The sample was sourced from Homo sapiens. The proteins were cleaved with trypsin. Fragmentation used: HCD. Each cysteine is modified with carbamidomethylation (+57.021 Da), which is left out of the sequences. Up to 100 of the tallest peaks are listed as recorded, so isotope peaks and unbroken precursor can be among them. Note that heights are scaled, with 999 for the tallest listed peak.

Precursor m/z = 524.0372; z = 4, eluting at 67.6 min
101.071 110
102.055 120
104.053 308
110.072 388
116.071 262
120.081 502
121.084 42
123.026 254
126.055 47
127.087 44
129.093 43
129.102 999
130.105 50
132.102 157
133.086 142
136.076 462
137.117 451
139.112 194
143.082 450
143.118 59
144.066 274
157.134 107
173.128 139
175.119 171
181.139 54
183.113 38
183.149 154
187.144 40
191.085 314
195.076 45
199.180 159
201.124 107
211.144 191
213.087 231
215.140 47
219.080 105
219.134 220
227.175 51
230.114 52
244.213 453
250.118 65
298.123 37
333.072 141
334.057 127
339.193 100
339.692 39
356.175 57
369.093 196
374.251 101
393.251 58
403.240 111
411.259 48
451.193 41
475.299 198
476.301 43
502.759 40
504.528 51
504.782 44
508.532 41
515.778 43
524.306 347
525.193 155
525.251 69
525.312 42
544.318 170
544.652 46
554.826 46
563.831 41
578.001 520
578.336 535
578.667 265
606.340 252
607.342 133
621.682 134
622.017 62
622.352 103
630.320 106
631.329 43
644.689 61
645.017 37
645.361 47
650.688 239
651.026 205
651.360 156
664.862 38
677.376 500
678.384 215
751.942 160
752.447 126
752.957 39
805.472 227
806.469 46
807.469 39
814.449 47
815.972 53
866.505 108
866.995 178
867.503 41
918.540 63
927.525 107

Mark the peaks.
y1 = 175.12 | y3 = 374.25 | y4 = 475.30 | y5 = 606.34 | y6 = 677.38 | y6^2+ = 339.19 | y7 = 805.47 | y7^2+ = 403.24 | y13^2+ = 751.94 | y14^2+ = 815.97 | y14^3+ = 544.32 | y15^2+ = 866.51 | y15^3+ = 578.00 | y16^3+ = 621.68 | y17^3+ = 650.69 | b1 = 144.07 | b2-H2O = 213.09 | a1 = 116.07 | Imm-Q = 101.07 | Imm-E = 102.06 | Imm-M = 104.05 | y6^2+ 13C = 339.69 | y4 13C = 476.30 | y14^3+ 13C = 544.65 | y15^3+ 13C = 578.34 | y15^3+ 13C2 = 578.67 | y5 13C = 607.34 | y16^3+ 13C = 622.02 | y16^3+ 13C2 = 622.35 | y17^3+ 13C = 651.03 | y17^3+ 13C2 = 651.36 | y6 13C = 678.38 | y13^2+ 13C = 752.45 | y7 13C = 806.47 | y7 13C2 = 807.47

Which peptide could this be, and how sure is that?
(+42.01)-TSMTQSLREVIKAMTKAR (firm, 99%)

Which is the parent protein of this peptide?
Acyl-coenzyme A thioesterase 13 (ACOT13, Q9NPJ3), residues 2 to 19.

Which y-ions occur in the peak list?
y1, y3, y4, y5, y6, y7, y13, y14, y15, y16 and y17.

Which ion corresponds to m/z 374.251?
What appears at m/z 374.251 is y3, namely the last 3 residues (KAR), charge 1+.

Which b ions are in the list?
b1.